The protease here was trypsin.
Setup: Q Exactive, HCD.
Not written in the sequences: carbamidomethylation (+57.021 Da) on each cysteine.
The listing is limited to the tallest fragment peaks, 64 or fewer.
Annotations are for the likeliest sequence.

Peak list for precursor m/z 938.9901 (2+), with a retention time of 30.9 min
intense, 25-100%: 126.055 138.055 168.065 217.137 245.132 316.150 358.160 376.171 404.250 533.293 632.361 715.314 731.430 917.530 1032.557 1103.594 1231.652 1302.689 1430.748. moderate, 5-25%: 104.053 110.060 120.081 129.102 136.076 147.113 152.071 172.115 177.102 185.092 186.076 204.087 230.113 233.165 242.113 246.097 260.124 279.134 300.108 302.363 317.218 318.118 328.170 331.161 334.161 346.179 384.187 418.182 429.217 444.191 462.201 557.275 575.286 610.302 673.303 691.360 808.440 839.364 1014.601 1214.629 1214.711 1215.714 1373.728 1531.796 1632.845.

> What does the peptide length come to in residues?
19 residues long.

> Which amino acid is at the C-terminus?
K, lysine.

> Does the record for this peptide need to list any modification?
None to report.

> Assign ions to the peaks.
ion	m/z
y1	147.113
y3	317.218
y4	404.250
y5	533.293
y6	632.361
y7	731.430
y9	917.530
y10	1032.557
y11	1103.594
y12	1231.652
y13	1302.689
y14	1373.728
y15	1430.748
y16	1531.796
y17	1632.845
b2	245.132
b3	346.179
b6	575.286
y1-18	129.102
y12-17	1214.629
b3-18	328.170
b4-18	429.217
b6-18	557.275
a2	217.137
internal TGA	230.113
internal TTG-18	242.113
internal TTG	260.124
internal VES	316.150
internal TTGA	331.161
imm(M)	104.053

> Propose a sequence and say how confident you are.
{"MITTGAAQADSVVVESGLK": "99%"}

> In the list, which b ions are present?
b2, b3 and b6.